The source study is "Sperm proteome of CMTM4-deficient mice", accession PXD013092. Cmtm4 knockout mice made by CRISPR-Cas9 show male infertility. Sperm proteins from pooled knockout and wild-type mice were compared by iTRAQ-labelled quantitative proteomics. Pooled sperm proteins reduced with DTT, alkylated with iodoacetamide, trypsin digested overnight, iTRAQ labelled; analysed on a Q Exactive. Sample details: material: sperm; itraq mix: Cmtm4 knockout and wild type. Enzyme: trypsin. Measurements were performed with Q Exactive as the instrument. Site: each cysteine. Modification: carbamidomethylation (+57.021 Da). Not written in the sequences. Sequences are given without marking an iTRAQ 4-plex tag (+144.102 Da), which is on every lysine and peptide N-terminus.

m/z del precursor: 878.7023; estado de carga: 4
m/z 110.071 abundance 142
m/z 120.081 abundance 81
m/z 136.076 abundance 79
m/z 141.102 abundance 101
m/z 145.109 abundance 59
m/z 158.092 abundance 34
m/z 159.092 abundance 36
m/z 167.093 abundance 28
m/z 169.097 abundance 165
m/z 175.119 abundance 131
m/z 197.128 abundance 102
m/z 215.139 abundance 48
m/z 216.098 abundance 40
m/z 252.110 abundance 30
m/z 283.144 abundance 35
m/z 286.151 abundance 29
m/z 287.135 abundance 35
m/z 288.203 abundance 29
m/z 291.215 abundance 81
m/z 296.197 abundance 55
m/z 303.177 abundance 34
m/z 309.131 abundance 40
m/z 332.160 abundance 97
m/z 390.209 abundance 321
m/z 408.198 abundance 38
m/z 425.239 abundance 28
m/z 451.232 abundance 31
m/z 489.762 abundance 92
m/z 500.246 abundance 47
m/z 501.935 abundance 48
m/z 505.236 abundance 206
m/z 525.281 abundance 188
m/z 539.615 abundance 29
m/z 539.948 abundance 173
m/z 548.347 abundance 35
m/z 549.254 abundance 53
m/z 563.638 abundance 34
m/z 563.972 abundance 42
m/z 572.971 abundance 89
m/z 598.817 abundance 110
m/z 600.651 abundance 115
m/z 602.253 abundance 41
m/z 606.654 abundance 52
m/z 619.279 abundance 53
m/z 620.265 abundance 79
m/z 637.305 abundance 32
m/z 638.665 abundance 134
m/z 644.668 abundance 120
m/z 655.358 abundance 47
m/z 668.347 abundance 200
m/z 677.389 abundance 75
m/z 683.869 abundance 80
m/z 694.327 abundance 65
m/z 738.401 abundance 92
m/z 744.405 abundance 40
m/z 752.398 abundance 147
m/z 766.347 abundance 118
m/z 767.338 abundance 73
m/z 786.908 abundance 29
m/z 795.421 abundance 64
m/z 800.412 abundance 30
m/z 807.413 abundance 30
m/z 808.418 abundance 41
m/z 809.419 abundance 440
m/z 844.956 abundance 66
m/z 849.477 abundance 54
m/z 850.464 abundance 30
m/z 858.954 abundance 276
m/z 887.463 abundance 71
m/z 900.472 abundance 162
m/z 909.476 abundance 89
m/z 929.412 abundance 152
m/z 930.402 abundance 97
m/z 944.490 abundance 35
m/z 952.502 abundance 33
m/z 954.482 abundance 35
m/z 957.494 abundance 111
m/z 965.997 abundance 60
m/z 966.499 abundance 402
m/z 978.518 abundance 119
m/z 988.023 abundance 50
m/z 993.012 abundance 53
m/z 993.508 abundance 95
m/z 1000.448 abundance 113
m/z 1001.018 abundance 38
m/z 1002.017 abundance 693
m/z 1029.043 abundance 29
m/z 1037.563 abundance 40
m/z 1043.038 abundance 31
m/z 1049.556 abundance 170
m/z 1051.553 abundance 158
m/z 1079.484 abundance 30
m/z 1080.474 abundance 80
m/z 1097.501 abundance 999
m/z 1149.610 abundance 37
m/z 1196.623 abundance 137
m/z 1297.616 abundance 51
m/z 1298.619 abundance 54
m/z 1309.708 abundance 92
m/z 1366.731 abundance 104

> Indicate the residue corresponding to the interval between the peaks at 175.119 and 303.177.
Gap 128.058: glutamine (Q), residue mass 128.059.

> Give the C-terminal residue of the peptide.
Arginine, symbol R.

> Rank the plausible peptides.
* MKETAEAFLGHNVTNAVITVPAYFNDSQR	0.99

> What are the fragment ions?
{"Imm-H": 110.071, "Imm-F": 120.081, "Imm-Y": 136.076, "int PA-CO": 141.102, "cleaved tag": 145.109, "y1-NH3": 158.092, "int PA": 169.097, "y1": 175.119, "int VP": 197.128, "int IT": 215.139, "int TN": 216.098, "int HN": 252.110, "y2-NH3": 286.151, "int TNA": 287.135, "y2": 303.177, "int GHN": 309.131, "int PAY": 332.160, "y3": 390.209, "int GHNV": 408.198, "b5²⁺": 425.239, "b6²⁺": 489.762, "b11³⁺": 501.935, "y4": 505.236, "b7²⁺": 525.281, "b12³⁺": 539.948, "b2": 548.347, "y9²⁺": 549.254, "b13³⁺": 572.971, "b8²⁺": 598.817, "y5-NH3": 602.253, "b14³⁺": 606.654, "y5": 619.279, "b15³⁺": 644.668, "b9²⁺": 655.358, "b16³⁺": 668.347, "b3": 677.389, "b10²⁺": 683.869, "b11²⁺": 752.398, "y6": 766.347, "b12-H2O²⁺": 800.412, "b12²⁺": 809.419, "b5": 849.477, "b13²⁺": 858.954, "b14-H2O²⁺": 900.472, "b14²⁺": 909.476, "y7": 929.412, "b15-H2O²⁺": 957.494, "b15²⁺": 966.499, "b6": 978.518, "b16-H2O²⁺": 993.012, "b16-NH3²⁺": 993.508, "y8": 1000.448, "b16²⁺": 1002.017, "b17-NH3²⁺": 1043.038, "b7": 1049.556, "b17²⁺": 1051.553, "y9-H2O": 1079.484, "y9-NH3": 1080.474, "y9": 1097.501, "b19-H2O²⁺": 1149.610, "b8": 1196.623, "y11": 1297.616, "y11 iso1": 1298.619, "b9": 1309.708, "b10": 1366.731}

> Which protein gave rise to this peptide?
Heat shock 70 kDa protein 1-like (Hspa1l, P16627), residues 129 to 157 (shared; other genes: 2).